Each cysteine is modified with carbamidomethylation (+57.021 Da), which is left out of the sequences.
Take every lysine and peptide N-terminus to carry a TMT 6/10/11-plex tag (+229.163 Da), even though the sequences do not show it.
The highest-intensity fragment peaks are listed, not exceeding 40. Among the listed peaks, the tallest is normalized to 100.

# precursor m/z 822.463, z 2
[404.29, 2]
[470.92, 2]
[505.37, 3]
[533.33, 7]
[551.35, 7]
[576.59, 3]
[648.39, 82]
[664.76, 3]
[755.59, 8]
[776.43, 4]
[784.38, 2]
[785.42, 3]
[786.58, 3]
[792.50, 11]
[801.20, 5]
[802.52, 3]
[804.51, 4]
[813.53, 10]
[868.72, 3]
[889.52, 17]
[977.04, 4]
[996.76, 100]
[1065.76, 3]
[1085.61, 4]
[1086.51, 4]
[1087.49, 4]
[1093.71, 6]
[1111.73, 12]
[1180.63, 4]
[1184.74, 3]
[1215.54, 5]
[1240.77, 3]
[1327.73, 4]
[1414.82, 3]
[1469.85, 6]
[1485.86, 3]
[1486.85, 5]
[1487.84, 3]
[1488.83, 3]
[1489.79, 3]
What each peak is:
| m/z | ion |
|---|---|
| 404.29 | b2 |
| 505.37 | a3 |
| 533.33 | b3 |
| 648.39 | b4 |
| 755.59 | y7 |
| 776.43 | b6 |
| 813.53 | precursor-H2O 2+ |
| 868.72 | y8 |
| 889.52 | b7 |
| 996.76 | y10 |
| 1085.61 | b9 |
| 1086.51 | b9 M+1 |
| 1093.71 | y11-H2O |
| 1111.73 | y11 |
| 1184.74 | b10 |
| 1240.77 | y12 |
| 1327.73 | y13 |
| 1469.85 | b13 |
Best hit: SSEN[+0.9840]GALPVVSVVR
Certainty: 0.99
Lower-ranked matches: none found
Mods: deamidation on N4
Chemical formula: C68[13C]4H123N18[15N]O24
Calculated mass: 1642.9093 Da
Cleavages seen: 9 of 13
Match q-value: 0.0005

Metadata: Taxonomy: Homo sapiens. Proteins were cut into peptides with trypsin. Fragmentation by CID; spectra measured on Orbitrap Fusion Lumos. Fragment masses are of low resolution, good to about 0.5 m/z.